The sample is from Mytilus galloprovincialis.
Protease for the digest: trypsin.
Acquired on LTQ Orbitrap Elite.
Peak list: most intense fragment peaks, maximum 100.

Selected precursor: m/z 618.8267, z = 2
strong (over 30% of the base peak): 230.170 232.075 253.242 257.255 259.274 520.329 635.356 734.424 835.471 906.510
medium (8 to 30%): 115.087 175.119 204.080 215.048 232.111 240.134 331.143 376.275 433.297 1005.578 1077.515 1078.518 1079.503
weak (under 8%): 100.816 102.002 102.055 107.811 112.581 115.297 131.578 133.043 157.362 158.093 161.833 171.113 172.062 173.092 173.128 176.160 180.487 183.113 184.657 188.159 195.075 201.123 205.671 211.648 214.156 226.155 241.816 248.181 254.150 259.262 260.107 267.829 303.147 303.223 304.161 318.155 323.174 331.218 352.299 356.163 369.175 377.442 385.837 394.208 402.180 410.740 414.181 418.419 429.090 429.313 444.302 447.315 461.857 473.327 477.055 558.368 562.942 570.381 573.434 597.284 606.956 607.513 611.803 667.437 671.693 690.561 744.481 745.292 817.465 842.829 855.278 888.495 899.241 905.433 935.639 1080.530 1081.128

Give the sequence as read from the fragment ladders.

Precursor: m/z 618.8267; charge: 2+; neutral mass: 1235.639 Da.

y ions in order from the C-terminus, measured from water plus a proton (19.018):
y1 376.275: +357.257 = K(+229.16)
y2 433.297: +57.022 = G
y3 520.329: +87.032 = S
y4 635.356: +115.027 = D
y5 734.424: +99.068 = V
y6 835.471: +101.047 = T
y7 906.510: +71.039 = A
y8 1005.578: +99.068 = V
Whole peptide (MH+) minus the last y ion: 231.07 = a gap that may be A + C(+57.02) (this step gives no order)

Reading from the N-terminal end, the b series starts at a proton (1.007):
b2 232.075: +231.068 = a gap that may be A + C(+57.02) (this step gives no order)
b3 331.143: +99.068 = V
b4 402.180: +71.037 = A

These steps get as far as [231.068 Da]VATVDSGK[TMT6plex], leaving the gaps open.

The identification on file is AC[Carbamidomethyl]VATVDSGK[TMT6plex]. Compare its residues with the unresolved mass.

231.068: AC[Carbamidomethyl], 231.068 by calculation
Its calculated mass is 1235.638 Da, and the precursor gives 1235.639.

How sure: confident, 99%
Annotation: 133.043: immonium C(cam), 171.113: internal-VA, 173.092: internal-AT, 173.128: internal-TV-CO, 183.113: internal-TV-H2O, 201.123: internal-TV, 204.080: a2, 230.170: tag ion, 232.075: b2, 232.111: internal-C[Carbamidomethyl]V-CO, 260.107: internal-C[Carbamidomethyl]V, 303.147: a3, 331.143: b3, 376.275: y1, 402.180: b4, 433.297: y2, 520.329: y3, 635.356: y4, 734.424: y5, 817.465: y6-H2O, 835.471: y6, 888.495: y7-H2O, 906.510: y7, 1005.578: y8